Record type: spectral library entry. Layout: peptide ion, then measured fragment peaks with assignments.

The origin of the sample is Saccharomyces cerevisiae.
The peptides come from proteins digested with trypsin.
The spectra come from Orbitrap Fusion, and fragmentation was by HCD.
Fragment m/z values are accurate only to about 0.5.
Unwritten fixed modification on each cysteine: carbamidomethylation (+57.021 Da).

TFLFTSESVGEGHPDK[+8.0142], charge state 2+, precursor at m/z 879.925
120.10  0.129 [Imm-F]
155.08  0.122 [y1]
210.07  0.114
221.06  0.700 [a2]
222.10  0.094
233.06  0.134
249.10  1.000 [b2]
250.06  0.153
261.03  0.153
317.13  0.097
344.20  0.127 [b3-H2O]
362.13  0.704 [b3]
363.09  0.179 [b3 iso1]
367.11  0.474 [y3]
509.24  0.130 [b4]
561.19  0.192 [y5]
574.20  0.093
575.44  0.113 [y11 2+]
592.22  0.106 [b5-H2O]
625.92  0.108 [y12 2+]
690.25  0.166 [y6]
699.24  0.239 [y13 2+]
737.36  0.136
746.49  0.096
747.35  0.413 [y7]
748.35  0.128 [y7 iso1]
755.77  0.187 [y14 2+]
779.29  0.094
783.26  0.100
846.34  0.164 [y8]
862.46  0.101
870.66  0.196
871.32  0.121
933.48  0.345 [y9]
934.37  0.106 [y9 iso1]
1021.50  0.114
1031.35  0.118
1062.47  0.124 [y10]
1149.46  0.240 [y11]
1150.45  0.114 [y11 iso1]
Probability correct: 0.99

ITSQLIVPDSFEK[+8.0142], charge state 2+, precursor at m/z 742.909
120.11  0.062 [Imm-F]
142.10  0.068
185.18  0.073
187.14  0.227 [a2]
197.07  0.102 [b2-H2O]
215.14  0.302 [b2]
216.05  0.325
227.09  0.065
283.10  0.080
284.12  0.133 [y2 or b3-H2O]
299.12  0.074
300.09  0.063
301.14  0.160
317.13  0.110
319.13  0.064
329.12  0.202
395.17  0.060
412.17  0.120 [b4-H2O]
429.14  0.061
430.21  0.305 [b4]
431.22  0.124 [y3]
442.25  0.092
515.27  0.078 [a5]
518.22  0.173 [y4]
525.24  0.067 [b5-H2O]
543.29  0.186 [b5]
544.31  0.071 [b5 iso1]
576.21  0.093
583.39  0.073 [y10-H2O 2+]
642.30  0.072
656.39  0.072 [b6]
729.33  0.095
730.32  1.000 [y6]
731.29  0.316 [y6 iso1]
829.39  0.645 [y7]
830.36  0.223 [y7 iso1]
942.47  0.569 [y8]
943.49  0.322 [y8 iso1]
1055.55  0.309 [y9]
1056.55  0.185 [y9 iso1]
Probability correct: 0.99

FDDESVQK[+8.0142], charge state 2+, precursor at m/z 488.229
120.05  1.000
121.09  0.087
136.09  0.042
137.10  0.126 [y1-H2O]
155.11  0.071 [y1]
185.06  0.034
187.07  0.050
191.07  0.045
209.18  0.075
210.12  0.044
217.12  0.158
235.07  0.213 [a2]
236.03  0.035
237.16  0.051
245.06  0.033 [b2-H2O]
248.04  0.038
263.06  0.144 [b2]
264.05  0.039
265.11  0.053 [y2-H2O]
266.05  0.104 [y2-NH3]
283.19  0.098 [y2]
314.09  0.039
332.09  0.053
378.08  0.041 [b3]
382.29  0.036 [y3]
424.29  0.037
429.11  0.045
432.27  0.044
447.08  0.035
469.22  0.088 [y4]
470.25  0.042
479.00  0.041
479.89  0.036
528.11  0.037
598.32  0.091 [y5]
713.31  0.279 [y6]
714.30  0.122 [y6 iso1]
738.45  0.034
828.32  0.271 [y7]
829.32  0.151 [y7 iso1]
Probability correct: 0.99

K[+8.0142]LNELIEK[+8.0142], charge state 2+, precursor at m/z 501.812
129.08  0.159
136.12  0.061
137.13  1.000 [y1-H2O]
155.06  0.404 [y1]
186.05  0.082
204.16  0.073
215.11  0.135
216.13  0.062
232.19  0.065 [b2-H2O]
243.11  0.155
244.05  0.115
248.11  0.119
250.18  0.060 [b2]
254.13  0.072
266.16  0.196 [y2-H2O]
284.14  0.193 [y2]
357.13  0.183
358.18  0.082
397.25  0.092 [y3]
470.20  0.134
471.27  0.070
475.25  0.063 [b4-H2O]
484.15  0.095
492.92  0.860 [prec-H2O 2+]
510.27  0.081 [y4]
573.27  0.077
588.27  0.062 [b5-H2O]
606.36  0.133 [b5]
660.31  0.067
719.43  0.097 [b6]
749.46  0.108
750.48  0.063
753.39  0.330 [y6]
754.35  0.188 [y6 iso1]
759.41  0.120
817.47  0.102
848.45  0.102 [b7]
849.44  0.073
866.48  0.310 [y7]
867.44  0.210 [y7 iso1]
Probability correct: 0.99

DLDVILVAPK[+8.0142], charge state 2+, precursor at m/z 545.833
120.06  0.030
137.03  0.035 [y1-H2O]
141.07  0.029
155.04  0.034 [y1]
183.08  0.048
185.08  0.031
187.07  0.065
201.10  1.000 [a2]
202.07  0.133
215.08  0.048
229.08  0.288 [b2]
230.07  0.051
234.14  0.037 [y2-H2O]
252.10  0.295 [y2]
253.05  0.030
323.20  0.235 [y3]
324.27  0.030
326.12  0.068 [b3-H2O]
328.16  0.077
344.10  0.375 [b3]
345.08  0.081
397.18  0.029
415.17  0.045 [a4]
422.24  0.099 [y4]
423.16  0.031 [y4 iso1]
425.18  0.029 [b4-H2O]
441.20  0.076
442.20  0.035
443.19  0.088 [b4]
535.32  0.172 [y5]
536.38  0.051 [y5 iso1]
540.31  0.051
541.34  0.031
556.27  0.035 [b5]
648.42  0.324 [y6]
649.44  0.136 [y6 iso1]
747.52  0.143 [y7]
748.53  0.085 [y7 iso1]
862.48  0.377 [y8]
863.45  0.240 [y8 iso1]
Probability correct: 0.99

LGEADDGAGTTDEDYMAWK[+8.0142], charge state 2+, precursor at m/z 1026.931
136.01  0.295 [Imm-Y]
137.06  0.314 [y1-H2O]
155.04  0.409 [y1]
159.08  0.968 [Imm-W]
171.05  0.827 [b2]
187.06  0.450
201.09  0.294
226.09  0.329
258.04  0.701
284.13  0.256
300.09  0.822 [b3]
328.03  0.271
341.14  0.949 [y2]
357.13  0.254
371.17  0.504 [b4]
373.19  0.315
385.16  0.261
412.20  1.000 [y3]
413.16  0.264 [y3 iso1]
430.06  0.267
440.16  0.266
486.18  0.510 [b5]
541.27  0.318
543.27  0.530 [y4]
583.21  0.372 [b6-H2O]
598.29  0.306
600.24  0.300
601.21  0.411 [b6]
638.32  0.251
673.36  0.517
706.37  0.526 [y5]
707.28  0.307 [y5 iso1]
749.23  0.396
821.36  0.356 [y6]
875.02  0.593
883.62  0.546
884.45  0.287
950.38  0.436 [y7]
1018.25  0.503 [prec-H2O 2+]
1065.41  0.435 [y8]
Probability correct: 0.99